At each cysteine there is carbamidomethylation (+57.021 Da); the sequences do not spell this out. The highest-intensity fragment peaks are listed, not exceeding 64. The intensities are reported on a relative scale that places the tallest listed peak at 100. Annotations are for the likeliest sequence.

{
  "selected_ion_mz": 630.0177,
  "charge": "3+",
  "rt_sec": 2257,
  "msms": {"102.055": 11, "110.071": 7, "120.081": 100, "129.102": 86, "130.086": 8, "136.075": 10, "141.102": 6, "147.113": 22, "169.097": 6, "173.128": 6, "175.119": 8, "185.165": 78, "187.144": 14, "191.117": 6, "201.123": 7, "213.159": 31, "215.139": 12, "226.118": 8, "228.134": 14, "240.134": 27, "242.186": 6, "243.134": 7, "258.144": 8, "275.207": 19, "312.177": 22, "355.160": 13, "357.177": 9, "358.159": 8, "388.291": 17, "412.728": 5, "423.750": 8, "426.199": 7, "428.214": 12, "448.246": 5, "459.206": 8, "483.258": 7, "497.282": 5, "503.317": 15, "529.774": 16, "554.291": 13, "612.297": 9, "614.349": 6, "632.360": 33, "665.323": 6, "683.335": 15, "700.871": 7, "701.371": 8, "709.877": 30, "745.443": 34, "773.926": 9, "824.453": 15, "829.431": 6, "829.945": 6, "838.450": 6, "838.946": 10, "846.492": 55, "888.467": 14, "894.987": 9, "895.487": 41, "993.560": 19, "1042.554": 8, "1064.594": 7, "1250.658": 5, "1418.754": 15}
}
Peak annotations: 147.113 [y1 +K] | 275.207 [y2 +K] | 388.291 [y3 +I] | 503.317 [y4 +D] | 632.360 [y5 +E] | 745.443 [y6 +L] | 846.492 [y7 +T] | 423.750 [y7²⁺] | 993.560 [y8 +F] | 497.282 [y8²⁺] | 1064.594 [y9 +A] | 1250.658 [y11 +GE] | 1418.754 [y13 +PA] | 709.877 [y13²⁺] | 773.926 [y14²⁺ +K] | 838.450 [y15²⁺ +E] | 894.987 [y16²⁺ +I] | 213.159 [b2 +VI] | 824.453 [b8] | 412.728 [b8²⁺] | 895.487 [b9 +A] | 448.246 [b9²⁺] | 1042.554 [b10 +F] | 129.102 [y1-H2O] | 130.086 [y1-NH3] | 614.349 [y5-H2O] | 700.871 [y13-H2O²⁺] | 701.371 [y13-NH3²⁺] | 185.165 [a2] | 141.102 [PA-CO internal] | 169.097 [PA internal] | 187.144 [TL-CO internal] | 215.139 [TL internal] | 226.118 [PAG internal] | 240.134 [EK-H2O internal] | 242.186 [IK internal] | 243.134 [IE internal] | 258.144 [EK internal] | 355.160 [PAGE internal] | 358.159 [LED internal] | 426.199 [PAGEA internal] | 459.206 [TLED internal] | 102.055 [Imm-E] | 120.081 [Imm-F] | 838.946 [y15²⁺ 13C]
Best candidate: VIEKPAGEAFTLEDIKK [99%]
Modifications: none
Theoretical neutral mass: 1887.0353 Da
Mass error: -2.1 ppm
Bonds covered: 14 of 16
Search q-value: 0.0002

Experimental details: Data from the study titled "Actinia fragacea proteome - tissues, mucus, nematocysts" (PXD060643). The material is from Actinia fragacea. Experimental condition: extract: SDT buffer protein extract, trypsin digest. Digestion protease: trypsin. The spectra were recorded on Q Exactive HF.